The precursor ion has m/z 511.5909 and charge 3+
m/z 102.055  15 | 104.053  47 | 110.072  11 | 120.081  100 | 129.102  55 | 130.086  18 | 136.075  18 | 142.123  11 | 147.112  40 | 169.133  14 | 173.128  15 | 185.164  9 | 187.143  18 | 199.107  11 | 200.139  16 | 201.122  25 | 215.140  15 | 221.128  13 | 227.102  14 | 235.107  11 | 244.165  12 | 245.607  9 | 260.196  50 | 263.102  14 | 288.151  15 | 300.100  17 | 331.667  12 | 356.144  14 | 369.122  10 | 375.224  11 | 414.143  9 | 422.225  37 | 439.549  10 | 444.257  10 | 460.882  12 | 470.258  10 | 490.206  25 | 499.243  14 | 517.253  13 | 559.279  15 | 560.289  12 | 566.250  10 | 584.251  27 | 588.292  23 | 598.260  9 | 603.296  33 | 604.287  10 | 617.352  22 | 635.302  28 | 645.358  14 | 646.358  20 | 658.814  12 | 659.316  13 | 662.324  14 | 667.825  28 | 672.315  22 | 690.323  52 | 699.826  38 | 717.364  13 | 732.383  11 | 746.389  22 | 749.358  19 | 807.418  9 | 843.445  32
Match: MSRDISPEEIDLK, probability 0.99
Mods: none; Molecular formula: C64H109N17O24S; Monoisotopic mass: 1531.7552 Da; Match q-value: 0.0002; Source protein: Sorbin and SH3 domain-containing protein 1 (SORBS1, Q9BX66); Protein positions: 551-563
Interpreted peaks: 102.055 = imm. E; 104.053 = imm. M; 129.102 = y1-H2O; 130.086 = y1-NH3; 147.112 = y1; 245.607 = b4 2+; 260.196 = y2; 356.144 = int. PEE; 375.224 = y3; 422.225 = y7 2+; 490.206 = b4; 584.251 = int. PEEID; 603.296 = b5; 617.352 = y5; 662.324 = a6; 672.315 = b6-H2O; 690.323 = b6; 746.389 = y6; 843.445 = y7

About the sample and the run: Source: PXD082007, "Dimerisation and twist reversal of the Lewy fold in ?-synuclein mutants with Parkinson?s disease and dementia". Material from Homo sapiens was analysed. Experimental condition: material: brain; extract: sarkosyl-insoluble fraction; method: label-free LC-MS/MS, Q Exactive Plus. The peptides come from proteins digested with trypsin. Tandem mass spectra were obtained by HCD.